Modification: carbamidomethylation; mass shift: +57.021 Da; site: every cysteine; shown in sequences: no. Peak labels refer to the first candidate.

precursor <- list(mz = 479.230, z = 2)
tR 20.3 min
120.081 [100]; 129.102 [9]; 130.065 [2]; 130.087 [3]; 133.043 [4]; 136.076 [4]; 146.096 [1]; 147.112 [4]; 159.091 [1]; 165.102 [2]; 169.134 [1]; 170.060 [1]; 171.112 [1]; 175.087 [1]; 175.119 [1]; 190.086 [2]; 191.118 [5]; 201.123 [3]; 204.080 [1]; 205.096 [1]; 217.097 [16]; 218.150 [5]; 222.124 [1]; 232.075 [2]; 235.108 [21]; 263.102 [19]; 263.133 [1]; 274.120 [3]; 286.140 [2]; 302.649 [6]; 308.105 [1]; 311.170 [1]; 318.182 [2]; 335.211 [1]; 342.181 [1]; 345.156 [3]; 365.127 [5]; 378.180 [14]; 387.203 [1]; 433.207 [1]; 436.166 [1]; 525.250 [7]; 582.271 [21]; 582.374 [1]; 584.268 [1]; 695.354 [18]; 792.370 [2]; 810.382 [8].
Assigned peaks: y1+ 147.112, y2+ 218.150, y3+ 378.180, y4+ 525.250, y5+ 582.271, y6+ 695.354, y7+ 810.382, b2+ 263.102, b4+ 433.207, y1-H2O+ 129.102, y1-NH3+ 130.087, y2-NH3+ 201.123, y7-H2O+ 792.370, a2+ 235.108, int LG 171.112, int CA-CO 204.080, int GF 205.096, int CA 232.075, int DLG 286.140, int FC 308.105, int LGF 318.182, int GFC 365.127, int GFCA 436.166, imm F 120.081, imm C(cam) 133.043
Peptide candidates:
  FDLGFCAK (confidence 99%)
Modified residues: only the fixed ones
Formula: C44H64N10O12S
Calculated monoisotopic mass: 956.4426 Da
Bond coverage: 7 of 7
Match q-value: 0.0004
Protein match: Uncharacterized protein (LOC100823444, I1GYI2)
Position in protein: 305-312
Organism: Brachypodium distachyon
Measured neutral mass: 956.445 Da
Stretches of unproven order: none

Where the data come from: The sample derives from Brachypodium distachyon. Co-IP eluates run briefly on 12.5% SDS-PAGE, excised as single band, reduced, alkylated, in-gel trypsin digested; nanoLC on C18 PepMap 25 cm, 30 min gradient; Q Exactive HF-X top-15 DDA with HCD. The sample: material: leaf; health: healthy; extract: co-immunoprecipitation eluate, in-gel trypsin digest. The protease here was trypsin. The experiment used HCD for fragmentation.